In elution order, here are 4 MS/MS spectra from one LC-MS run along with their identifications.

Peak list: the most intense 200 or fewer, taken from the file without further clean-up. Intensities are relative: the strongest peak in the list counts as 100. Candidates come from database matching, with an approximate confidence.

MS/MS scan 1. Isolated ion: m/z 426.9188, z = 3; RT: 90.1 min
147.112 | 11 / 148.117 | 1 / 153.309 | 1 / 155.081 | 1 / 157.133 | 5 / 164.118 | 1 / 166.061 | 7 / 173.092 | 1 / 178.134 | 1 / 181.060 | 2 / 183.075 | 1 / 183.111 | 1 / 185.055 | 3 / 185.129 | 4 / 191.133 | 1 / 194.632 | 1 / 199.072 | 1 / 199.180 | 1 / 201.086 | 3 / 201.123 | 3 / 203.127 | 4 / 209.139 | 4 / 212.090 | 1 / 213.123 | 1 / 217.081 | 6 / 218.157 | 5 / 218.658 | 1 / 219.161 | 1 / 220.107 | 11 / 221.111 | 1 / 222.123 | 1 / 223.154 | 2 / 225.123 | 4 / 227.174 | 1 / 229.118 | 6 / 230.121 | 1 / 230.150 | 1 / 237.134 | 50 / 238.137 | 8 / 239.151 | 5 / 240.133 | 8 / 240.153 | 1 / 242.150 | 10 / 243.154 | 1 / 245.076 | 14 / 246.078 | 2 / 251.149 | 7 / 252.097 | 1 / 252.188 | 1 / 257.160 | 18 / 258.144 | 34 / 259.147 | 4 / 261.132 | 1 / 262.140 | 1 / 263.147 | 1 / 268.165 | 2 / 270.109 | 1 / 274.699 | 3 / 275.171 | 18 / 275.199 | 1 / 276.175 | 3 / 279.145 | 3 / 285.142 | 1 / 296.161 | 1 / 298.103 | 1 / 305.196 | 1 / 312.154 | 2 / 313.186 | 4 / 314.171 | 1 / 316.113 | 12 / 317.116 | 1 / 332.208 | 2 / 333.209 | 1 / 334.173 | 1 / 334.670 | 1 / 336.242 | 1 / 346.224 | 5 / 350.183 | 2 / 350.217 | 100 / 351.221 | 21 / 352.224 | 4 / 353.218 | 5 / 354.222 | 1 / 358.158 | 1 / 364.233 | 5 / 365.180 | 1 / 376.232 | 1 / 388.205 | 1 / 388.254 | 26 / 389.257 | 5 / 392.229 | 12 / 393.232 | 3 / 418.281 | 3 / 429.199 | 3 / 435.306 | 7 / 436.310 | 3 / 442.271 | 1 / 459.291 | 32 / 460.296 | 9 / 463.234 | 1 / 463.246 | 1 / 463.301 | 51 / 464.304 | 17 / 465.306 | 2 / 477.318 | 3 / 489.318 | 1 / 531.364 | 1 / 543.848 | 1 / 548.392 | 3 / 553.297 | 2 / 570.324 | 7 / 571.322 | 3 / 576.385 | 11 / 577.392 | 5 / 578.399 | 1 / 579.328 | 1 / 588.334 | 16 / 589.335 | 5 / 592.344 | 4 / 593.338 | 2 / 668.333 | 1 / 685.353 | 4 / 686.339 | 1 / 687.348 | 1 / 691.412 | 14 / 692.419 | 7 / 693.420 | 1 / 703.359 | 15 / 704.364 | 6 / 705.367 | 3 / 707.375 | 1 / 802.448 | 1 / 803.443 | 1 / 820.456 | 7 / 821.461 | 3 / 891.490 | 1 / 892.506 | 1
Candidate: VHLLLDEALQK
Assignment confidence: near certain
Lower-ranked matches: -
Explained peaks: 147.112: y(1); 148.117: y(1) 13C; 157.133: internal AL-CO; 173.092: internal EA-CO; 183.075: internal EA-H2O; 185.129: internal AL; 194.632: y(3)^2+; 199.180: internal LL-CO; 201.086: internal EA; 201.123: internal LD-CO; 209.139: a(2); 217.081: internal DE-CO; 223.154: internal HL-CO; 227.174: internal LL; 229.118: internal LD; 230.121: internal LD 13C; 230.150: y(4)^2+; 237.134: b(2); 238.137: b(2) 13C; 242.150: internal LQ; 243.154: internal LQ 13C; 245.076: internal DE; 246.078: internal DE 13C; 251.149: internal HL; 257.160: y(2)-H2O; 258.144: y(2)-NH3; 259.147: y(2)-NH3 13C; 275.171: y(2); 276.175: y(2) 13C; 296.161: internal EAL-H2O; 298.103: internal DEA-H2O; 313.186: internal ALQ; 314.171: internal EAL; 316.113: internal DEA; 317.116: internal DEA 13C; 332.208: b(3)-H2O; 350.217: b(3); 351.221: b(3) 13C; 352.224: b(3) 13C2; 358.158: internal LDE; 364.233: internal HLL; 388.254: y(3); 389.257: y(3) 13C; 429.199: internal LDEA; 435.306: a(4); 436.310: a(4) 13C; 459.291: y(4); 460.296: y(4) 13C; 463.301: b(4); 464.304: b(4) 13C; 465.306: b(4) 13C2; 477.318: internal HLLL; 548.392: a(5); 570.324: y(5)-H2O; 571.322: y(5)-H2O 13C; 576.385: b(5); 577.392: b(5) 13C; 578.399: b(5) 13C2; 588.334: y(5); 589.335: y(5) 13C; 685.353: y(6)-H2O; 686.339: y(6)-NH3; 687.348: y(6)-NH3 13C; 691.412: b(6); 692.419: b(6) 13C; 693.420: b(6) 13C2; 703.359: y(6); 704.364: y(6) 13C; 705.367: y(6) 13C2; 802.448: b(7)-H2O; 820.456: b(7); 821.461: b(7) 13C; 891.490: b(8)

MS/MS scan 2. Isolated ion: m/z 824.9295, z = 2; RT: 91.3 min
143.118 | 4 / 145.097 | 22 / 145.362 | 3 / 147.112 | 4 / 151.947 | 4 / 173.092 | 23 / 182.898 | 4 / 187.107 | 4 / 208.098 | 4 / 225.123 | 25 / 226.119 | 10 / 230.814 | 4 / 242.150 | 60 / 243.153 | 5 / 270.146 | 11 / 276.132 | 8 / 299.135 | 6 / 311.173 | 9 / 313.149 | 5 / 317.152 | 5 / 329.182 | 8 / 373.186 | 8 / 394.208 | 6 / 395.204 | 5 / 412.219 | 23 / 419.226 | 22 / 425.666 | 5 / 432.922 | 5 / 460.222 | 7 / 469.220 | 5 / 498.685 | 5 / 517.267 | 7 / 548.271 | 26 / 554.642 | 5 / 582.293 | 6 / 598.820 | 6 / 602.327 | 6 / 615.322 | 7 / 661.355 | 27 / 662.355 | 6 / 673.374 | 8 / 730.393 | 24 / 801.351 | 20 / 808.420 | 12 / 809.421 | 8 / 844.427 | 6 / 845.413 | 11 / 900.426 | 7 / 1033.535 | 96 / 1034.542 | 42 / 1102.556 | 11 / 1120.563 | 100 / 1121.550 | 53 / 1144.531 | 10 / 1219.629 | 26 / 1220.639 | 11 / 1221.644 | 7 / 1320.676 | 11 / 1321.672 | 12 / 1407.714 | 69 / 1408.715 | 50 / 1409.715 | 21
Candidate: LQSTVSPQFLEGTNK
Assignment confidence: near certain
Lower-ranked matches: -
Explained peaks: 147.112: y(1); 187.107: internal VS; 225.123: b(2)-NH3; 226.119: internal PQ; 242.150: b(2); 243.153: b(2) 13C; 276.132: internal QF; 311.173: b(3)-H2O; 313.149: internal SPQ; 329.182: b(3); 373.186: internal PQF; 412.219: b(4)-H2O; 419.226: y(4); 460.222: internal SPQF; 517.267: y(9)^2+; 548.271: y(5); 661.355: y(6); 662.355: y(6) 13C; 808.420: y(7); 809.421: y(7) 13C; 1033.535: y(9); 1034.542: y(9) 13C; 1102.556: y(10)-H2O; 1120.563: y(10); 1219.629: y(11); 1220.639: y(11) 13C; 1221.644: y(11) 13C2; 1320.676: y(12); 1321.672: y(12) 13C; 1407.714: y(13); 1408.715: y(13) 13C; 1409.715: y(13) 13C2

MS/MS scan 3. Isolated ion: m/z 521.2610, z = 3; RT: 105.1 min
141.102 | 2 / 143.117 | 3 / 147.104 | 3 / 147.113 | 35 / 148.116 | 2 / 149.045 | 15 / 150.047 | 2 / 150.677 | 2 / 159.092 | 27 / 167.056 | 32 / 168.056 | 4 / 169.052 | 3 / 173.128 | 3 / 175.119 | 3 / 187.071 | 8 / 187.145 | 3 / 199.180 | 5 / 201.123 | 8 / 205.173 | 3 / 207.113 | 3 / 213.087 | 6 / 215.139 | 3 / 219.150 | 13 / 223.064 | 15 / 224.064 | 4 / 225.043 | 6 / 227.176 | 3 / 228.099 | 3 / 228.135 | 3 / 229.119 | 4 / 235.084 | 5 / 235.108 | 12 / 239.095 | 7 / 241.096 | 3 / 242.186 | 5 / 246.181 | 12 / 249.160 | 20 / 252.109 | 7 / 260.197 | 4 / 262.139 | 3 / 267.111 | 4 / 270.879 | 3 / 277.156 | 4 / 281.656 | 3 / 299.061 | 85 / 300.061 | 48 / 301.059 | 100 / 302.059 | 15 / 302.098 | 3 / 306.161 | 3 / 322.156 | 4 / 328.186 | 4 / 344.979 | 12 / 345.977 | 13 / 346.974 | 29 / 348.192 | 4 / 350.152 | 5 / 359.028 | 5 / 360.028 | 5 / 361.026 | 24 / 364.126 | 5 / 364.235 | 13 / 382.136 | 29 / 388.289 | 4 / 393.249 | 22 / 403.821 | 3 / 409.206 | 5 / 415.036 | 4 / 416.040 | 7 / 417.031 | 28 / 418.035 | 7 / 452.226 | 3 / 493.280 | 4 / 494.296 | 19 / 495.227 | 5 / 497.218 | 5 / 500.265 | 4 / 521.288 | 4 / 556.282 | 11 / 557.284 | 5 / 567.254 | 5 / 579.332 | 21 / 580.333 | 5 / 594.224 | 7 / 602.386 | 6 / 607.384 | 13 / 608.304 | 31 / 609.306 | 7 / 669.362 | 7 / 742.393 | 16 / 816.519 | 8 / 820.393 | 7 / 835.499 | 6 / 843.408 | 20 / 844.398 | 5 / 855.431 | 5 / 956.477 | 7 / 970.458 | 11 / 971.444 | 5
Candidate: LIHEDPDYWFVK
Assignment confidence: near certain
Lower-ranked matches: -
Explained peaks: 147.113: y(1); 148.116: y(1) 13C; 159.092: imm(W); 199.180: a(2); 227.176: b(2); 246.181: y(2); 281.656: y(4)-NH3^2+; 364.126: internal HED-H2O; 364.235: b(3); 382.136: internal HED; 393.249: y(3); 493.280: b(4); 497.218: internal YWF; 579.332: y(4); 580.333: y(4) 13C; 608.304: b(5); 609.306: b(5) 13C; 742.393: y(5); 820.393: b(7)

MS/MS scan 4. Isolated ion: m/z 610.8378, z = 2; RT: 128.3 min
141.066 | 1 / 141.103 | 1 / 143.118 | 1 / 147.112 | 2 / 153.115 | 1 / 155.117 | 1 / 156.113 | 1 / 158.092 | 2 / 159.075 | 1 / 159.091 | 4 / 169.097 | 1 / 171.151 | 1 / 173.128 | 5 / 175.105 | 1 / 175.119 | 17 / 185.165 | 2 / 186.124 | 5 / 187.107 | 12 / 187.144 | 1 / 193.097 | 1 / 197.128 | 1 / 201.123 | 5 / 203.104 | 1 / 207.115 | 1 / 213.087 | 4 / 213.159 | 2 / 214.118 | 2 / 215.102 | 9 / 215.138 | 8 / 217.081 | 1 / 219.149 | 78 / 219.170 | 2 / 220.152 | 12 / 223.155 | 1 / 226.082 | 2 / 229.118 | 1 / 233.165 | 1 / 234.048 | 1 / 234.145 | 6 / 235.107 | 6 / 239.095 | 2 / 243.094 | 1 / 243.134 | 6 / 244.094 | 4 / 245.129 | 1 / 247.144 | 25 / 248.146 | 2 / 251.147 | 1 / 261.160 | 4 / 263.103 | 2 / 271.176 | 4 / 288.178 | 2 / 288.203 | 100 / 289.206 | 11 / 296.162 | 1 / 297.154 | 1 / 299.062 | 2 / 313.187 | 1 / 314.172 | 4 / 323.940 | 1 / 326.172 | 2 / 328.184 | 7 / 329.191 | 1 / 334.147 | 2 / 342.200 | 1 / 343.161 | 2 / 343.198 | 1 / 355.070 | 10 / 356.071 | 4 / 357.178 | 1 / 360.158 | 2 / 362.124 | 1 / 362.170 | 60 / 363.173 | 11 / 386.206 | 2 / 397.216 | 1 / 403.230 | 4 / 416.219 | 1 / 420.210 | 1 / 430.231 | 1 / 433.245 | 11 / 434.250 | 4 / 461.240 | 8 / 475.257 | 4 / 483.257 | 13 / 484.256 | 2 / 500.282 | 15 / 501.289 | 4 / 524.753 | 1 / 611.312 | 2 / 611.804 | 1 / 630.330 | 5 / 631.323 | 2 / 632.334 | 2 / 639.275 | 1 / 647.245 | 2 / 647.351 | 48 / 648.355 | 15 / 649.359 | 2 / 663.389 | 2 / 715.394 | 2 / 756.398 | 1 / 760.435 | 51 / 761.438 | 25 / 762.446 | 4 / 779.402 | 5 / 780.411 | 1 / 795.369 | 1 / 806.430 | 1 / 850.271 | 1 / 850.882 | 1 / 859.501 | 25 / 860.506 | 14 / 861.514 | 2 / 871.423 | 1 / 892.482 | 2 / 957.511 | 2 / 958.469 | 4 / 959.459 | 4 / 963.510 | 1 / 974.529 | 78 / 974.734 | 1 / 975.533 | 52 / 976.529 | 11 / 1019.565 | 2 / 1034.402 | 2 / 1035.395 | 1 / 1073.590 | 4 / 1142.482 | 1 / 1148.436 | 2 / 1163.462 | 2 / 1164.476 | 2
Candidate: FVDVIFPDIR
Assignment confidence: near certain
Lower-ranked matches: -
Explained peaks: 158.092: y(1)-NH3; 175.119: y(1); 185.165: internal VI-CO; 187.107: internal VD-CO; 201.123: internal DI-CO; 213.087: internal PD; 213.159: internal VI; 215.102: internal VD; 219.149: a(2); 220.152: a(2) 13C; 229.118: internal DI; 233.165: internal IF-CO; 245.129: internal FP; 247.144: b(2); 248.146: b(2) 13C; 261.160: internal IF; 271.176: y(2)-NH3; 288.203: y(2); 289.206: y(2) 13C; 314.172: internal VDV; 326.172: internal PDI; 328.184: internal DVI; 329.191: internal DVI 13C; 360.158: internal FPD; 362.170: b(3); 363.173: b(3) 13C; 386.206: y(3)-NH3; 403.230: y(3); 433.245: a(4); 434.250: a(4) 13C; 461.240: b(4); 475.257: internal DVIF; 483.257: y(4)-NH3; 484.256: y(4)-NH3 13C; 500.282: y(4); 501.289: y(4) 13C; 630.330: y(5)-NH3; 647.351: y(5); 648.355: y(5) 13C; 649.359: y(5) 13C2; 760.435: y(6); 761.438: y(6) 13C; 762.446: y(6) 13C2; 859.501: y(7); 860.506: y(7) 13C; 861.514: y(7) 13C2; 957.511: y(8)-NH3; 974.529: y(8); 975.533: y(8) 13C; 976.529: y(8) 13C2; 1073.590: y(9)

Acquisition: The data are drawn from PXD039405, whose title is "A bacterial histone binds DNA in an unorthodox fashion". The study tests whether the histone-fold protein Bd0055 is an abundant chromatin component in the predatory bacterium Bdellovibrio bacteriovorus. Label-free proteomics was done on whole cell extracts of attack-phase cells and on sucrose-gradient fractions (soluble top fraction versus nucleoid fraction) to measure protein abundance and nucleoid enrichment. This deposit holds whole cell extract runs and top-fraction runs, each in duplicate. Experimental condition: organism: Bdellovibrio bacteriovorus; material: cells; extract: whole cell extract; method: Q Exactive, HCD, 120 min gradient. Protein cleavage by trypsin. Fragmentation = HCD.